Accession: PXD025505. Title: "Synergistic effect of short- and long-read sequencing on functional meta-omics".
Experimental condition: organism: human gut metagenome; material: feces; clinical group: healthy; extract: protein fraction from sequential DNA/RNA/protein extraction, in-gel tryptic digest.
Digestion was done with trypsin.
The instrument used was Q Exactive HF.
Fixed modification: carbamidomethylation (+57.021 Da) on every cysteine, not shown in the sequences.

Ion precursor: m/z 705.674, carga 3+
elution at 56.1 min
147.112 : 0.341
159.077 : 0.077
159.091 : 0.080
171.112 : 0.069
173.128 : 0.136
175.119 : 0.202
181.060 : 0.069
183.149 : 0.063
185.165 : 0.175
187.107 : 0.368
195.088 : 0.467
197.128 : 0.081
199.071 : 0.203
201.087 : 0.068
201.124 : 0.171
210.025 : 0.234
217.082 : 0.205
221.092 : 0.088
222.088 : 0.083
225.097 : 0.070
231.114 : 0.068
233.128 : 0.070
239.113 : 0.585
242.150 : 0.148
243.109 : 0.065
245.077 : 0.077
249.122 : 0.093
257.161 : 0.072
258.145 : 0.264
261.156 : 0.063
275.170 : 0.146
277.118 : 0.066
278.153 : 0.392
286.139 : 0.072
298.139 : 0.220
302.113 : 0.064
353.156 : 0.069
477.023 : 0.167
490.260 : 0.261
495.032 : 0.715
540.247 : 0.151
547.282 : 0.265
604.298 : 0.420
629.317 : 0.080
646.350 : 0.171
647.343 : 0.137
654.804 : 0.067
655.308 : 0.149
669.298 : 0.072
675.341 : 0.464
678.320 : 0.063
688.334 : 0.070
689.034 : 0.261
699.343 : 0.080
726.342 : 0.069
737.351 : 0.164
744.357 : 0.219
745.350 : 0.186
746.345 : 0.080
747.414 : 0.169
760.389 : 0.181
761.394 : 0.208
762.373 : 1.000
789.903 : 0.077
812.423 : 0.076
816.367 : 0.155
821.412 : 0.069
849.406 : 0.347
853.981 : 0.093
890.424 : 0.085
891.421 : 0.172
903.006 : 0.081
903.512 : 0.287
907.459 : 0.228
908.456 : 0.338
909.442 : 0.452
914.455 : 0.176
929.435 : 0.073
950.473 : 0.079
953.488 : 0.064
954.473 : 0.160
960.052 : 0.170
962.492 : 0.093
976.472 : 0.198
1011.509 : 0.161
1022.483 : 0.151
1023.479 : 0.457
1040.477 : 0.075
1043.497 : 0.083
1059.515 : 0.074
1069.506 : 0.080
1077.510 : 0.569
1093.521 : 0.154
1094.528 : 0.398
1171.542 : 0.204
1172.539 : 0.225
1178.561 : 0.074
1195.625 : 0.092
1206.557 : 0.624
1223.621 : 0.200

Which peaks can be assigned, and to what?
[(147.112, "y_1"), (275.170, "y_2"), (490.260, "y_4"), (604.298, "y_5"), (675.341, "y_6"), (762.373, "y_7"), (909.442, "y_8"), (891.421, "y_15^2+"), (976.472, "y_17^2+"), (221.092, "b_2"), (849.406, "b_7"), (962.492, "b_8"), (1077.510, "b_9"), (1206.557, "b_10"), (257.161, "y_2-18"), (258.145, "y_2-17"), (744.357, "y_7-18"), (745.350, "y_7-17"), (1059.515, "b_9-18"), (821.412, "a_7"), (1178.561, "a_10")]

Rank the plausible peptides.
* YGITREELDEFSANSQQK | 99%